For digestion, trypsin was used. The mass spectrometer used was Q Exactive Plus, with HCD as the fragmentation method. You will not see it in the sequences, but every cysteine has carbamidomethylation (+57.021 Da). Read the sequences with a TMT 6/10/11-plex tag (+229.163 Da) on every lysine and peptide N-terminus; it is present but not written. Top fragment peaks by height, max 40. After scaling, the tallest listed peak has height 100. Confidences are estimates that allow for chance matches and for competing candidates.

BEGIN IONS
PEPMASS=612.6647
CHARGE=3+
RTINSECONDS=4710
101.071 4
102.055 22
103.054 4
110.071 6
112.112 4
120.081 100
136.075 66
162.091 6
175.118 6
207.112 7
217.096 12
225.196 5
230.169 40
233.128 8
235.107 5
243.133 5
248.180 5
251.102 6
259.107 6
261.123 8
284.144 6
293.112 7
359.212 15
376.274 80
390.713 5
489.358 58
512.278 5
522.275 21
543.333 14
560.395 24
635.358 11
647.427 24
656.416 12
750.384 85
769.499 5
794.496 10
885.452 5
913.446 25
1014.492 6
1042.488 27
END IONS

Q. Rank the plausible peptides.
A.
#1 EYIDYEFSALK, high

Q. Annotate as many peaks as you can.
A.
| m/z | ion |
|---|---|
| 120.081 | Imm-F |
| 750.384 | b4 |
| 376.274 | y1 |
| 136.075 | Imm-Y |
| 489.358 | y2 |
| 230.169 | whole tag |
| 1042.488 | b6 |
| 913.446 | b5 |
| 560.395 | y3 |
| 647.427 | y4 |
| 102.055 | Imm-E |
| 522.275 | b2 |
| 359.212 | b1 |
| 217.096 | int FS-H2O |
| 635.358 | b3 |
| 794.496 | y5 |
| 293.112 | int YE |
| 207.112 | int FS-CO |
| 1014.492 | a6 |
| 885.452 | a5 |
| 235.107 | int FS |

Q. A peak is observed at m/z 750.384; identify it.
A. The peak at m/z 750.384 is assigned to b4, which represents the first 4 residues (EYID), charge 1+.

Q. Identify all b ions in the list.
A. b1, b2, b3, b4, b5 and b6.